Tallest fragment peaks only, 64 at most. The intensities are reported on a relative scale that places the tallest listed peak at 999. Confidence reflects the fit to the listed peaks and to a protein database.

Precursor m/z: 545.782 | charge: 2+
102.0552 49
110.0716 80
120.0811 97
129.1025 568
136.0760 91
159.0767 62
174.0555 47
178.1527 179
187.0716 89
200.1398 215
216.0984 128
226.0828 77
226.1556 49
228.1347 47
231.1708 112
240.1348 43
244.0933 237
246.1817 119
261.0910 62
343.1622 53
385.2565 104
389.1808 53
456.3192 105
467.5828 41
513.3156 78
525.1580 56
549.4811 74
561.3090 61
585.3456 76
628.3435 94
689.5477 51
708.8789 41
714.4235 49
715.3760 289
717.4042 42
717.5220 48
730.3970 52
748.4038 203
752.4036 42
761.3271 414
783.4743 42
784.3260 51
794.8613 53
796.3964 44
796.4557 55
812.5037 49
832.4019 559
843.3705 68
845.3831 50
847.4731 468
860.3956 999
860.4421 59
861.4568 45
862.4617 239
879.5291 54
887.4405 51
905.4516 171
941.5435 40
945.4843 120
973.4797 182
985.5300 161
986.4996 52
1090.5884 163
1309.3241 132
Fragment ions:
- 231.17: y2
- 748.40: y6
- 847.47: y7
- 244.09: b2
- 343.16: b3
- 761.33: b6
- 860.40: b7
- 973.48: b8
- 730.40: y6-H2O
- 783.47: y7-CH4SO
- 226.08: b2-H2O
- 796.40: b7-CH4SO
- 843.37: b7-NH3
- 216.10: a2
- 832.40: a7
- 945.48: a8
- 102.06: immonium E
Match: NEVDRM[Oxidation]VLV
Confidence in the match: almost certain
Matched intensity: 46%
Bond coverage: 5 of 8
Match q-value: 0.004
Order not fixed by the main ion series: N1-E2, D4-M6

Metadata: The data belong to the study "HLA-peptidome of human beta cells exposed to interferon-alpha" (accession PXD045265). Source organism: Homo sapiens. Protease: none. Data were collected on Q Exactive HF.